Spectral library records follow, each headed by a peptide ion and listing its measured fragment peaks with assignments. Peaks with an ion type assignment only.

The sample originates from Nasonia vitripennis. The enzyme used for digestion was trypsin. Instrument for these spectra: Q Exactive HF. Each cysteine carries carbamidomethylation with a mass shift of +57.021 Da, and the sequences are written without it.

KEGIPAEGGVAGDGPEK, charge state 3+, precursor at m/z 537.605
129.102 (999) y1-H2O
673.314 (703) y7
147.113 (584) y1
602.279 (404) y6
839.424 (296) b9
430.229 (248) y4
228.134 (245) internal-GVA
428.251 (239) b4
130.086 (209) y1-NH3
596.339 (163) b6
886.427 (133) y10
297.155 (119) b3-H2O
315.167 (104) b3
Assignment confidence: 0.99

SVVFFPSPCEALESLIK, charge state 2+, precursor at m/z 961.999
1343.687 (999) y12
286.175 (562) b3
187.107 (382) b2
1159.595 (277) y10
1490.743 (255) y13
147.113 (250) y1
433.243 (237) b4
159.113 (203) a2
580.305 (202) b5
1246.623 (180) y11
745.880 (94) y13^2
672.342 (90) y12^2
415.232 (82) b4-H2O
268.164 (76) b3-H2O
Assignment confidence: 0.99

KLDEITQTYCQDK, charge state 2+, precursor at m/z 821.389
129.102 (999) y1-H2O
1043.444 (454) y8
1400.590 (335) y11
814.338 (257) y6
812.883 (222) precursor-NH3^2
147.113 (201) y1
713.292 (186) y5
550.229 (179) y4
1156.523 (163) y9
1513.694 (157) y12
599.340 (156) b5
357.214 (136) b3
262.140 (127) y2
571.343 (127) a5
1285.582 (126) y10
942.395 (125) y7
130.086 (103) y1-NH3
812.389 (96) precursor-H2O^2
136.075 (92) imm(Y)
358.160 (84) internal-LDE
242.185 (82) b2
828.441 (80) b7
700.388 (73) b6
1495.668 (43) b12
245.076 (41) internal-DE
373.171 (41) y3-NH3
1092.543 (41) b9
486.255 (40) b4
929.498 (39) b8
224.175 (37) b2-H2O
468.244 (36) b4-H2O
Assignment confidence: 0.90

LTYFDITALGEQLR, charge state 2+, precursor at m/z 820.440
887.492 (999) y8
136.075 (920) imm(Y)
1115.603 (613) y10
602.324 (551) y5
786.444 (465) y7
715.409 (461) y6
1262.671 (409) y11
1000.578 (406) y9
360.191 (370) b3-H2O
120.081 (332) imm(F)
426.165 (301) internal-YFD
215.138 (247) b2
283.143 (209) internal-YF-CO
175.119 (195) y1
197.128 (178) b2-H2O
187.144 (164) a2
1425.734 (158) y12
640.294 (143) b5
265.117 (131) internal-TY
201.123 (128) internal-DI-CO
416.263 (113) y3
527.211 (99) internal-TYFD
237.122 (94) internal-TY-CO
311.137 (93) internal-YF
247.108 (78) internal-TY-H2O
622.289 (74) b5-H2O
229.119 (74) internal-DI
545.302 (71) y4
288.202 (59) y2
Assignment confidence: 0.99

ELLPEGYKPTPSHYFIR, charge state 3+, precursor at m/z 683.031
1117.578 (999) y9
215.138 (906) a2
243.134 (888) b2
846.430 (883) y14^2
564.621 (532) y14^3
175.119 (413) y1
733.377 (301) y12^2
919.483 (296) y7
447.189 (222) internal-PEGY
575.279 (217) internal-PEGYK
798.405 (188) y13^2 isotope
623.335 (186) y10^2
225.123 (184) b2-H2O
288.202 (181) y2
797.899 (171) y13^2
Assignment confidence: 0.90

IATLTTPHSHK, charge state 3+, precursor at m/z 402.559
86.097 (999) imm(L/I)
84.081 (328) imm(K-NH3)
129.102 (276) y1-H2O
157.133 (172) a2
605.315 (149) y5
807.407 (137) y7
147.112 (132) y1
185.128 (102) b2
110.071 (85) imm(H)
130.086 (79) y1-NH3
537.788 (59) y10-H2O^2
706.362 (52) y6
284.171 (47) y2
268.165 (42) b3-H2O
404.209 (38) y7^2
587.308 (35) y5-H2O
511.277 (35) y9^2
303.161 (31) y5^2
460.753 (18) y8^2
Assignment confidence: 0.99